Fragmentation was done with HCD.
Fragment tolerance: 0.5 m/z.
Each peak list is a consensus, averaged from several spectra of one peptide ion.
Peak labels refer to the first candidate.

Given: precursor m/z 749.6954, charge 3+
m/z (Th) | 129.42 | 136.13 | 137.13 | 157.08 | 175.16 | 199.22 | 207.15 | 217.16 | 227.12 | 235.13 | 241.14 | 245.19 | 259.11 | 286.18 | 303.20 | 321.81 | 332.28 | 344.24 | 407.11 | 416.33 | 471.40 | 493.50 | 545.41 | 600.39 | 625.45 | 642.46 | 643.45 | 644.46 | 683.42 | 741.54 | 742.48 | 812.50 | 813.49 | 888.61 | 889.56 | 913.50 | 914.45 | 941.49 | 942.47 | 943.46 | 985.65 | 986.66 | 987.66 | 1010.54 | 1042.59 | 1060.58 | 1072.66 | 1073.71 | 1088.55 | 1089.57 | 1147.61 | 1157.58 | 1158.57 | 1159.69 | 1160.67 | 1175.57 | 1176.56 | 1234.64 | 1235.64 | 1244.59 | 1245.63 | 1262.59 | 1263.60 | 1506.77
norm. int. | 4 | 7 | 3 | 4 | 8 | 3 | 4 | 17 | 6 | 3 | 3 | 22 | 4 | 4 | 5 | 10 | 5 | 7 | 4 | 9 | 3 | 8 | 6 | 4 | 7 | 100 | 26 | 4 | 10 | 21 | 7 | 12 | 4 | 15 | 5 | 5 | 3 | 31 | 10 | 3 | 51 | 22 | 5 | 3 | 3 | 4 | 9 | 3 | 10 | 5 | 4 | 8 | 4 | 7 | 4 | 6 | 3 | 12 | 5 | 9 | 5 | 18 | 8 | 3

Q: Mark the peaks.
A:
175.16	y1
416.33	y3
545.41	y4
642.46	y5
321.81	y5^2+
741.54	y6
888.61	y7
985.65	y8
493.50	y8^2+
1072.66	y9
1159.69	y10
1042.59	y17^2+
683.42	b5
812.50	b6
941.49	b7
471.40	b7^2+
1088.55	b8
1175.57	b9
1262.59	b10
1506.77	b12
286.18	y2-17
625.45	y5-17
1157.58	b9-18
1244.59	b10-18
913.50	a7
1060.58	a8
1234.64	a10
643.45	y5 M+1
742.48	y6 M+1
813.49	b6 M+1
889.56	y7 M+1
942.47	b7 M+1
986.66	y8 M+1
1073.71	y9 M+1
1089.57	b8 M+1
1160.67	y10 M+1
1176.56	b9 M+1
1263.60	b10 M+1

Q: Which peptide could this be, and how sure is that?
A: YRSFEEEFSSPFVPEIQR
How sure: 0.99

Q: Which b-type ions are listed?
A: b5, b6, b7, b8, b9, b10 and b12.